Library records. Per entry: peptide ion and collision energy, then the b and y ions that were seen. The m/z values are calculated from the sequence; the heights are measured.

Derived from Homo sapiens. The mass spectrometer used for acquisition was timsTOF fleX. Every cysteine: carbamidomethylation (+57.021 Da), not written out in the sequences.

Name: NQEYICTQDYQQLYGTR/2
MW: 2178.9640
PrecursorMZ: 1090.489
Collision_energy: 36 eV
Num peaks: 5
372.1514 75 b3
496.2514 37 y4
535.2147 77 b4
865.4526 100 y7
1037.4357 49 b8

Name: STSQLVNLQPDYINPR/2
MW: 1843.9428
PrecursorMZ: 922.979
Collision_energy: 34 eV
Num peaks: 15
386.2146 55 y3
404.1776 42 b4
499.2987 42 y4
517.2617 40 b5
616.3301 32 b6
662.3621 31 y5
730.3730 39 b7
843.4570 30 b8
874.4418 100 y7
971.5156 30 b9
1002.5003 23 y8
1115.5844 19 y9
1183.5953 26 b11
1229.6273 58 y10
1573.7856 16 b14

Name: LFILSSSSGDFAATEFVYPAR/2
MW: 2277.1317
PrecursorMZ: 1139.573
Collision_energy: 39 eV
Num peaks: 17
343.2088 32 y3
374.2438 100 b3
487.3279 74 b4
506.2722 71 y4
574.3599 37 b5
661.3920 26 b6
748.4240 30 b7
752.4090 42 y6
835.4560 17 b8
881.4516 37 y7
982.4993 21 y8
1053.5364 53 y9
1124.5735 18 y10
1154.5729 36 b11
1225.6100 36 b12
1296.6471 42 b13
1526.7373 32 b15

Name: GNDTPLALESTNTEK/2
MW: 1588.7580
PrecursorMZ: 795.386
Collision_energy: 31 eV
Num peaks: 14
287.0986 100 b3
377.2031 14 y3
388.1463 66 b4
592.2937 61 y5
598.2831 24 b6
669.3203 87 b7
679.3257 77 y6
782.4043 24 b8
808.3683 73 y7
921.4524 27 y8
992.4895 67 y9
1105.5735 29 y10
1202.6263 11 y11
1213.5696 76 b12

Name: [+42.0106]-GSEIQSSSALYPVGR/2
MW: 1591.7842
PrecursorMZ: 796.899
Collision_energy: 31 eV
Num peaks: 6
428.2616 100 y4
557.2566 58 b5
591.3250 62 y5
644.2886 54 b6
1002.4738 100 b10
1164.6007 59 y11

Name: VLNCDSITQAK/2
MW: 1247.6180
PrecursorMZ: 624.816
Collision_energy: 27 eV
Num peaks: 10
447.2562 100 y4
560.3402 88 y5
602.2603 93 b5
647.3723 92 y6
689.2923 83 b6
762.3992 78 y7
802.3763 92 b7
922.4299 61 y8
1031.4827 37 b9
1036.4728 81 y9

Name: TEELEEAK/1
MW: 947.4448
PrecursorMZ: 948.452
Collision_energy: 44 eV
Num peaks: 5
231.0975 100 b2
476.2351 62 y4
589.3192 51 y5
602.2668 60 b5
731.3094 36 b6

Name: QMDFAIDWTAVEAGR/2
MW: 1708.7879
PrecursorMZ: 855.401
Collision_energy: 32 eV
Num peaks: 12
303.1775 100 y3
432.2201 61 y4
522.2017 53 b4
531.2885 64 y5
593.2388 43 b5
703.3734 46 y7
706.3229 52 b6
889.4526 45 y8
1004.4796 19 y9
1108.4768 9 b9
1117.5636 30 y10
1450.6962 39 y13

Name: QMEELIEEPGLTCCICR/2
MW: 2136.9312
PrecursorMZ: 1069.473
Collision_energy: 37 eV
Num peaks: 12
448.2337 35 y3
608.2643 59 y4
631.2756 53 b5
744.3597 42 b6
869.3427 22 y6
873.4022 14 b7
1002.4448 19 b8
1099.4976 6 b9
1136.5010 100 y9
1269.6031 29 b11
1370.6508 13 b12
1394.5861 23 y11

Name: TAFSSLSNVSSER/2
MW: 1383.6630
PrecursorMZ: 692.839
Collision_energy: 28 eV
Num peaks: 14
304.1616 71 y2
320.1605 43 b3
391.1936 71 y3
478.2256 100 y4
577.2940 80 y5
607.3086 23 b6
691.3369 82 y6
694.3406 80 b7
778.3690 53 y7
891.4531 60 y8
907.4520 51 b9
978.4850 22 y9
1065.5171 53 y10
1212.5854 45 y11

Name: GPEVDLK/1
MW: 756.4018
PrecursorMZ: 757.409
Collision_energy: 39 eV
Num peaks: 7
284.1241 73 b3
375.2238 99 y3
383.1925 62 b4
474.2922 41 y4
498.2195 95 b5
603.3348 100 y5
611.3035 49 b6